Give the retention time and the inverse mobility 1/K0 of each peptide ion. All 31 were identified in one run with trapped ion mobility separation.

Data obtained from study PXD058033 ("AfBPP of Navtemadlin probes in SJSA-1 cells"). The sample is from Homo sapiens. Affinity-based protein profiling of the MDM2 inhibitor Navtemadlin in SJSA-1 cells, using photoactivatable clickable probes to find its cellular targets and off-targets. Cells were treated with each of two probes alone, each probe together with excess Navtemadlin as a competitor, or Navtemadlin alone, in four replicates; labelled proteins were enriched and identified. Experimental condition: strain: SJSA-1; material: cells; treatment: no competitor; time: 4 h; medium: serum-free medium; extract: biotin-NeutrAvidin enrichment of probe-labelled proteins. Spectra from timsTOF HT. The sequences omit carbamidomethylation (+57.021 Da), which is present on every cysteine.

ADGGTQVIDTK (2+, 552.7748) RT 4.6 min; 1/K0 = 0.915
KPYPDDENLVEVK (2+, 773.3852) RT 8.0 min; 1/K0 = 1.117
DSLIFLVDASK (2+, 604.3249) RT 17.4 min; 1/K0 = 0.939
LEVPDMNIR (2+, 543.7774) RT 11.9 min; 1/K0 = 0.864
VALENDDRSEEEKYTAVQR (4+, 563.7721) RT 6.7 min; 1/K0 = 0.888
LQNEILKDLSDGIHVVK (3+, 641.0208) RT 16.6 min; 1/K0 = 0.954
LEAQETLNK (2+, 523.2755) RT 4.9 min; 1/K0 = 0.904
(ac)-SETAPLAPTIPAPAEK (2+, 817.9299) RT 13.6 min; 1/K0 = 1.140
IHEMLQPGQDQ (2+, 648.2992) RT 6.9 min; 1/K0 = 0.973
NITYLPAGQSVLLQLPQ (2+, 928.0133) RT 19.7 min; 1/K0 = 1.199
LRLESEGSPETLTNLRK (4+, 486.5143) RT 9.3 min; 1/K0 = 0.855
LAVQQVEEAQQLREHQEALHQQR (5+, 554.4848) RT 8.2 min; 1/K0 = 0.894
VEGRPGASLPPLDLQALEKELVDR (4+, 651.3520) RT 19.4 min; 1/K0 = 0.985
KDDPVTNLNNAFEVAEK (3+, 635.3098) RT 13.1 min; 1/K0 = 0.923
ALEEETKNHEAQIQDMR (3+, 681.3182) RT 6.8 min; 1/K0 = 0.914
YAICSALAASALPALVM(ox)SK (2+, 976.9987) RT 18.7 min; 1/K0 = 1.240
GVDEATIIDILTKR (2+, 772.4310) RT 18.7 min; 1/K0 = 1.128
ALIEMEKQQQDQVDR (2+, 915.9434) RT 7.7 min; 1/K0 = 1.165
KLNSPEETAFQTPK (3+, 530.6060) RT 7.7 min; 1/K0 = 0.893
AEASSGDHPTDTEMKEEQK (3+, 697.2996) RT 3.0 min; 1/K0 = 0.927
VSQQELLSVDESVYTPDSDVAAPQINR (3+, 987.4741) RT 15.3 min; 1/K0 = 1.082
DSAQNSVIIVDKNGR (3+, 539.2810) RT 7.0 min; 1/K0 = 0.880
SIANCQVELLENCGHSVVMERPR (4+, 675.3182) RT 13.2 min; 1/K0 = 0.946
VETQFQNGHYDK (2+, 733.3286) RT 4.7 min; 1/K0 = 1.032
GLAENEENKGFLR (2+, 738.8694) RT 7.9 min; 1/K0 = 1.073
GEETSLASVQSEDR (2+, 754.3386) RT 6.5 min; 1/K0 = 1.007
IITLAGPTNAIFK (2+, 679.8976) RT 16.6 min; 1/K0 = 1.010
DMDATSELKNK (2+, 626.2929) RT 5.4 min; 1/K0 = 0.975
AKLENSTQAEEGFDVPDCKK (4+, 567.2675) RT 7.3 min; 1/K0 = 0.893
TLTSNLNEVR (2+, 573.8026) RT 7.8 min; 1/K0 = 0.922
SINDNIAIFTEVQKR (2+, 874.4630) RT 14.1 min; 1/K0 = 1.201